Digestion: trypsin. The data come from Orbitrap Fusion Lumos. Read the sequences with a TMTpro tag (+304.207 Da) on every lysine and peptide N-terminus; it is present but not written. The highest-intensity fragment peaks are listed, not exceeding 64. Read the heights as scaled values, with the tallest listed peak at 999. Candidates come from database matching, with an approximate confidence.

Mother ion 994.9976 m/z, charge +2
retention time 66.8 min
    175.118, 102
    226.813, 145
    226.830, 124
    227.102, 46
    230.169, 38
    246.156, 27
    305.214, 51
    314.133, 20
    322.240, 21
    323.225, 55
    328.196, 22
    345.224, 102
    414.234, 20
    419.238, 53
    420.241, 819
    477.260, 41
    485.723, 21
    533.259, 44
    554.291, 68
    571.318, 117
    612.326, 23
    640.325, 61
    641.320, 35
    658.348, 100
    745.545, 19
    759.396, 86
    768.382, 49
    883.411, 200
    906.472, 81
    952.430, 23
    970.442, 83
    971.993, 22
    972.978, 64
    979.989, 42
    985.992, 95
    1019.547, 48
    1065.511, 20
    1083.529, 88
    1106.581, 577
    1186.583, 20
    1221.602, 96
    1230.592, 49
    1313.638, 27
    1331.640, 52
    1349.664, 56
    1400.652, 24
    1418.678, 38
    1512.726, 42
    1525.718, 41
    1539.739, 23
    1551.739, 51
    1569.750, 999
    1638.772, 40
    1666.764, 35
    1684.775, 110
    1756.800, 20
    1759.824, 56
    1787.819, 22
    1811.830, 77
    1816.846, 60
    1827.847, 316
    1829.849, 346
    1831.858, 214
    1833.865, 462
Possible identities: {"N(deam)GYQDSLFTSPEVAR": "99%"}
PTMs: deamidation on N1
Monoisotopic mass: 1987.9812 Da
Precursor error: -0.3 ppm
Matched intensity: 64%
Cleavages seen: 13 of 14
Neutral mass: 1987.981 Da
Residues the ladder does not order: P11-E12
Ion assignments:
1569.750,y14
420.241,b1
1106.581,y10
883.411,b5
571.318,y5
345.224,y3
175.118,y1
658.348,y6
1221.602,y11
985.992,p-H2O²⁺
1083.529,b7
759.396,y7
970.442,b6
906.472,y8
554.291,y5-NH3
640.325,b3
1349.664,y12
1331.640,b9
1551.739,y14-H2O
305.214,tag ion
1230.592,b8
768.382,b4
1019.547,y9
227.102,int PE
1512.726,y13
477.260,b2
1418.678,b10
641.320,y6-NH3
246.156,y2
1313.638,b9-H2O
1400.652,b10-H2O
952.430,b6-H2O
612.326,a3
328.196,y3-NH3
1065.511,b7-H2O
314.133,int SPE